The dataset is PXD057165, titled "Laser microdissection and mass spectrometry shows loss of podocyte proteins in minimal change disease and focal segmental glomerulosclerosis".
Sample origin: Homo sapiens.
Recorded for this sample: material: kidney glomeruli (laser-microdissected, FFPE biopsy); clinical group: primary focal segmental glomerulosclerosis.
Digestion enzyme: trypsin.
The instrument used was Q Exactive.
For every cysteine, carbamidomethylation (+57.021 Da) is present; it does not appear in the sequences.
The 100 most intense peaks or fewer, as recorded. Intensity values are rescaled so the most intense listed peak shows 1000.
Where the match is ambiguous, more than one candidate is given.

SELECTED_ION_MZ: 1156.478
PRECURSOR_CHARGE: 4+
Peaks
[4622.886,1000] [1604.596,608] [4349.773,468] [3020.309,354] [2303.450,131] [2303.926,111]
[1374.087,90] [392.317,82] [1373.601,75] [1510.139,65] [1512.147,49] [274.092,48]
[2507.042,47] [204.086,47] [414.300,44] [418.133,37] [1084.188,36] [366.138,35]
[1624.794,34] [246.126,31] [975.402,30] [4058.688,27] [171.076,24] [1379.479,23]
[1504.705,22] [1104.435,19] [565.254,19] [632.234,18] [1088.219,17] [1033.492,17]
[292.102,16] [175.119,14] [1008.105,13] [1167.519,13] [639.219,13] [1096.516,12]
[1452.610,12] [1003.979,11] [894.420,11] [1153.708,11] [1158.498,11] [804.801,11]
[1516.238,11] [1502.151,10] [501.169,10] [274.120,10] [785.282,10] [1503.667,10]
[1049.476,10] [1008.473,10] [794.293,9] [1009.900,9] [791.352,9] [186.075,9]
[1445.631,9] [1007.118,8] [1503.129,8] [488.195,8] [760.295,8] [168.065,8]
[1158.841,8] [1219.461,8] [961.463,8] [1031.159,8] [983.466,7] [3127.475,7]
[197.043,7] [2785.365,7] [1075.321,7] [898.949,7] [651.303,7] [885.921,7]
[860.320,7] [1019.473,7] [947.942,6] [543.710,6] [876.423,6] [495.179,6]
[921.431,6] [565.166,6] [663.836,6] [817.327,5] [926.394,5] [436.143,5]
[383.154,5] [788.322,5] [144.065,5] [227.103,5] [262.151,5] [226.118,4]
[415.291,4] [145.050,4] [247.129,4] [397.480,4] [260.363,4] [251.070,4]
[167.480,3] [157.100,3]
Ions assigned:
mz,ion
175.119,y1 +R
632.234,y4 +CHC
760.295,y5 +Q
817.327,y6 +G
975.402,y8 +GT
488.195,y8++
1104.435,y9 +E
1219.461,y10 +D
1379.479,y11 +C
1604.596,y13 +PQ
860.320,y14++ +D
4058.688,y35
4349.773,y38 +PGH
274.120,b2 +CL
565.254,b5 +PGH
921.431,b8 +WGL
1008.473,b9 +S
2507.042,b21
1510.139,b27++
1007.118,b27+++
543.710,y9-H2O++
794.293,y13-NH3++
246.126,a2
4622.886,precursor
247.129,a2 iso1
Shortlist:
- CLPGHWGLSHDLLGCRPCDCDVGGALDPQCDEGTGQCHCR (low, 60%)
- something else (low, 40%)
Measured neutral mass: 4621.883 Da